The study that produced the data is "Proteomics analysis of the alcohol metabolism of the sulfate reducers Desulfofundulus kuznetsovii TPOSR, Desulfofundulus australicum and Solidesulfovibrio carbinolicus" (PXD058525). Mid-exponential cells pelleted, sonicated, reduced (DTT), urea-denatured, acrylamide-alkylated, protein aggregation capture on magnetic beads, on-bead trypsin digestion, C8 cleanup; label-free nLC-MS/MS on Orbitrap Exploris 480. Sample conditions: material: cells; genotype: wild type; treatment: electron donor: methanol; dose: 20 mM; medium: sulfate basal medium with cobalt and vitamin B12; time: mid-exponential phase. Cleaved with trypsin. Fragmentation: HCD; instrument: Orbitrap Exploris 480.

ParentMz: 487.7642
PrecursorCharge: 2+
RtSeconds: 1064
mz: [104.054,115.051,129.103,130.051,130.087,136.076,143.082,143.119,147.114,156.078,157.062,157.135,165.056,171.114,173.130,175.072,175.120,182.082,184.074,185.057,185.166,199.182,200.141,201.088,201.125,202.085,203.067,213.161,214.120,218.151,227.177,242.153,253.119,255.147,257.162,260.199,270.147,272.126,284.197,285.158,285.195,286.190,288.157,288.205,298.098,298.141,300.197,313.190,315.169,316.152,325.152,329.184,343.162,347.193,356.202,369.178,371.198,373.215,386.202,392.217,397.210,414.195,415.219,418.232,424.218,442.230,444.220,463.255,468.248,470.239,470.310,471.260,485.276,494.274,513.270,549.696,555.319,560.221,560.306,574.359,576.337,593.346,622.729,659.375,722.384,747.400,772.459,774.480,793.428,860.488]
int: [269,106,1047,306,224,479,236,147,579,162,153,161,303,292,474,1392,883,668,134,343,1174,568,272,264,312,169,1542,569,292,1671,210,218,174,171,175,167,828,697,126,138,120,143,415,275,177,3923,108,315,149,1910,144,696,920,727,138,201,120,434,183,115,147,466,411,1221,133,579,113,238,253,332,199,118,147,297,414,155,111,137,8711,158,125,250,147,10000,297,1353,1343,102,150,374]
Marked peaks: 147.114 y1 +K, 218.151 y2 +A, 347.193 y3 +E, 418.232 y4 +A, 560.306 y6 +AA, 659.375 y7 +V, 772.459 y8 +I, 203.067 b2 +DS, 316.152 b3 +I, 415.219 b4 +V, 129.103 y1-H2O, 130.087 y1-NH3, 200.141 y2-H2O, 201.125 y2-NH3, 329.184 y3-H2O, 471.260 y5-H2O, 185.057 b2-H2O, 298.141 b3-H2O, 397.210 b4-H2O, 468.248 b5-H2O, 175.072 a2, 288.157 a3, 143.082 internal AA, 143.119 internal VA-CO, 171.114 internal VA, 185.166 internal IV-CO, 201.088 internal AE, 213.161 internal IV, 214.120 internal AAA, 242.153 internal VAA, 272.126 internal AAE, 284.197 internal IVA, 313.190 internal VAAA, 343.162 internal AAAE
Peptide matches:
#1 DSIVAAAEAK (99%)
Modified residues: none; Monoisotopic mass: 973.5080 Da; Precursor mass error: +6.0 ppm; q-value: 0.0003; Protein match: ATP synthase subunit b (atpF, A0A4P6HP38); Position in protein: 120-129